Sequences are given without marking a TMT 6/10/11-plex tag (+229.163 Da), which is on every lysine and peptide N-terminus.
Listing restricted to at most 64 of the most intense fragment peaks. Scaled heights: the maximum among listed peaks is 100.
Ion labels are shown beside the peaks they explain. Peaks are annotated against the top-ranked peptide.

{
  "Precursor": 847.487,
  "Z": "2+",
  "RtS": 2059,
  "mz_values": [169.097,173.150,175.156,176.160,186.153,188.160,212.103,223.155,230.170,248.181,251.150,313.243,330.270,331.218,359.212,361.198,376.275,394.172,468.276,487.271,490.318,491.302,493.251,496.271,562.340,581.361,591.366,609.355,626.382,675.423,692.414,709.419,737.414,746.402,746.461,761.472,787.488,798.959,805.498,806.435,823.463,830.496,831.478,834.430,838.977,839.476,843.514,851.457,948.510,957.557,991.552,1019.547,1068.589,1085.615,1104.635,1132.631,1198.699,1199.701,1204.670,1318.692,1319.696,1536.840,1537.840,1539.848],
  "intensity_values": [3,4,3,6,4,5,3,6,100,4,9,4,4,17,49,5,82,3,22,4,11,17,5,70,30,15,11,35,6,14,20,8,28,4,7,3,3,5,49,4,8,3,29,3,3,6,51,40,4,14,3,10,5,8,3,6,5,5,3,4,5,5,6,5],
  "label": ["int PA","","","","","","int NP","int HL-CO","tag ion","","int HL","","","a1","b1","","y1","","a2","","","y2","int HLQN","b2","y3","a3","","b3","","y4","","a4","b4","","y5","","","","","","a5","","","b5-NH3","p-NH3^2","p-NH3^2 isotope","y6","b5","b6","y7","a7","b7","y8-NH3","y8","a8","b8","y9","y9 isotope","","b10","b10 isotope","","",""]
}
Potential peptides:
1. EHLQNPAIADK (secure)
Modified residues: only the fixed ones
Chemical formula: C69[13C]8H126N18[15N]2O22
Monoisotopic mass: 1692.9565 Da
Cleavages seen: 10 of 10
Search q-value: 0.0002
Species: Drosophila melanogaster
Measured neutral mass: 1692.959 Da
Order taken from the database: none

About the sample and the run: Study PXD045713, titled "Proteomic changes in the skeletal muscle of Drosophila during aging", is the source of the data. The sample was obtained from Drosophila melanogaster. Sample details: run type: fraction series; strain: w1118; material: thorax (skeletal muscle), male; mixed conditions: age 1 week and 8 weeks; fraction: 11. The proteins were cleaved with trypsin. These are HCD spectra acquired on Orbitrap Fusion.